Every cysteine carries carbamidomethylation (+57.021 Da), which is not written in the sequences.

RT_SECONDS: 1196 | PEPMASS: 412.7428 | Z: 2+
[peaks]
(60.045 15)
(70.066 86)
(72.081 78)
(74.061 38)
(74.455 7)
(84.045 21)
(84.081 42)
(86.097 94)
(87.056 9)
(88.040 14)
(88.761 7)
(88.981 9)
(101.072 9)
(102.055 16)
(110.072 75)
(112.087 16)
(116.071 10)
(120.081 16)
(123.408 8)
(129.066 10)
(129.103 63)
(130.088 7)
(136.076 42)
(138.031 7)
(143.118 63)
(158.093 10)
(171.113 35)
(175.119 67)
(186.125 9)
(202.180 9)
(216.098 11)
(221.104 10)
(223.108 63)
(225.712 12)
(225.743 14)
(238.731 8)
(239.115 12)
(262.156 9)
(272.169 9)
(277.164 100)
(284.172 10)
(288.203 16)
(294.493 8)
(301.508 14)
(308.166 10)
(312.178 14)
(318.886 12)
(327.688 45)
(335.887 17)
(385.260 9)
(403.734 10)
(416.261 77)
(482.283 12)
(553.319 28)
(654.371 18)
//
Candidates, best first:
- GLTHGALR - good
Precursor error: +5.6 ppm
Precursor neutral mass: 823.471 Da
Order taken from the database: G1-L2, G5-A6
Identified fragments: 175.119 [y1] | 288.203 [y2] | 416.261 [y4] | 553.319 [y5] | 277.164 [y5^2] | 654.371 [y6] | 327.688 [y6^2] | 171.113 [b2] | 158.093 [y1-17] | 143.118 [a2] | 403.734 [parent-18^2] | 101.072 [GA-28 internal] | 129.066 [GA internal] | 221.104 [TH-18 internal] | 239.115 [TH internal] | 74.061 [Imm-T] | 86.097 [Imm-L/I] | 110.072 [Imm-H] | 112.087 [Imm-R-17]

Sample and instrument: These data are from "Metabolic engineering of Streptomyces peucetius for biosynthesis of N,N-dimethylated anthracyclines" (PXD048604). Material from Streptomyces peucetius subsp. caesius was analysed. Proteins were digested with trypsin. Instrument = Q Exactive HF; fragmentation = HCD.